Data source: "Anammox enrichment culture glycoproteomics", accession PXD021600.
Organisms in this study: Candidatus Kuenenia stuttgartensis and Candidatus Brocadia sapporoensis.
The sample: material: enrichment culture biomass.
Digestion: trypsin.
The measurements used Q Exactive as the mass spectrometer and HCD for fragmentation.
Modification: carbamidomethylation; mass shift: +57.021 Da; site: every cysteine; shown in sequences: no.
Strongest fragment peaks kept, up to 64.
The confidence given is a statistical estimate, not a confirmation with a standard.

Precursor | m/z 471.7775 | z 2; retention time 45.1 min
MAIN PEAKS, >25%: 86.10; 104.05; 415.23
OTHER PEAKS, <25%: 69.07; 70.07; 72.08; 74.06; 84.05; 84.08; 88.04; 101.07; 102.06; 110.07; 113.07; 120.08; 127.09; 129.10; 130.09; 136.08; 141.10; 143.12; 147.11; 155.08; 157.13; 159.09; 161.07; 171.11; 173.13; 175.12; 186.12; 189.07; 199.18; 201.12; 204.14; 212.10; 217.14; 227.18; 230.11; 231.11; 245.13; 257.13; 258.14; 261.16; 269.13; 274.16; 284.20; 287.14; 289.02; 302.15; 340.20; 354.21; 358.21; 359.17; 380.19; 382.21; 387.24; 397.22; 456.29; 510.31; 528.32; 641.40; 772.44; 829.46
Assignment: IGMIIGPGGK (near certain, 99%)
Error: +3.8 ppm
Intensity explained: 69%
Bond coverage: 7 of 9
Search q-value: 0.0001
Organism: Kuenenia stuttgartiensis
Neutral mass: 941.540 Da
Fragment annotation:
imm. L/I: 86.10
imm. M: 104.05
y4: 358.21
b3: 302.15
b2: 171.11
int. MI-CO: 217.14
y1-H2O: 129.10
imm. P: 70.07
imm. K-NH3: 84.08
y9: 829.46
y7: 641.40
a2: 143.12
y2: 204.14
y1: 147.11
y4-H2O: 340.20
y3: 261.16
int. MI: 245.13
int. GP: 155.08
y8: 772.44
int. GPGG: 269.13
int. II-CO: 199.18
y1-NH3: 130.09
int. GM: 189.07
int. GP-CO: 127.09
y2-H2O: 186.12
b5-H2O: 510.31
int. GPG: 212.10
int. IIG: 284.20
int. GM-CO: 161.07
int. II: 227.18
a3: 274.16